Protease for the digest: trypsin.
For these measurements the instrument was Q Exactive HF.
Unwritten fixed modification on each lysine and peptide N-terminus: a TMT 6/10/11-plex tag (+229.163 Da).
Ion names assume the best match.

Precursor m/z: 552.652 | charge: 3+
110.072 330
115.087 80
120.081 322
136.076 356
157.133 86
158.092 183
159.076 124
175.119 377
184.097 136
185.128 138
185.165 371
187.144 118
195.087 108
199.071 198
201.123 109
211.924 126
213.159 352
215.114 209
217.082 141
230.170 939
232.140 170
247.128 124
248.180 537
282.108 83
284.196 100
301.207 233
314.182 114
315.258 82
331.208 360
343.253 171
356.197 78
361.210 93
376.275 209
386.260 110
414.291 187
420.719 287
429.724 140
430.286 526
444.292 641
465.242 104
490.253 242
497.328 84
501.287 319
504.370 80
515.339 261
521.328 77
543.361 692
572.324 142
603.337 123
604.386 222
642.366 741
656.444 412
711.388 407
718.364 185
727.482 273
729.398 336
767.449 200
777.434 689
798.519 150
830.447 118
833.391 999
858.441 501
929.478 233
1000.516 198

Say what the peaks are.
y1	175.119
y2	232.140
y3	331.208
y4	444.292
y5	543.361
y6	656.444
y7	727.482
y8	798.519
b1	343.253
b2	430.286
b4	642.366
b5	729.398
b6	858.441
b7	929.478
b8	1000.516
y1-NH3	158.092
y2-NH3	215.114
y3-NH3	314.182
b5-H2O	711.388
a1	315.258
a6	830.447
AL-CO internal	157.133
AL internal	185.128
LV-CO internal	185.165
SE-H2O internal	199.071
LV internal	213.159
SE internal	217.082
ALV internal	284.196
cleaved tag	230.170

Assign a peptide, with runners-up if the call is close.
ISPDSEAALVLVGR, probability 99%

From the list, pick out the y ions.
y1, y2, y3, y4, y5, y6, y7 and y8.

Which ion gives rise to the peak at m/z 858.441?
Peak m/z 858.441 -> b6: the first 6 residues (ISPDSE), charge 1+.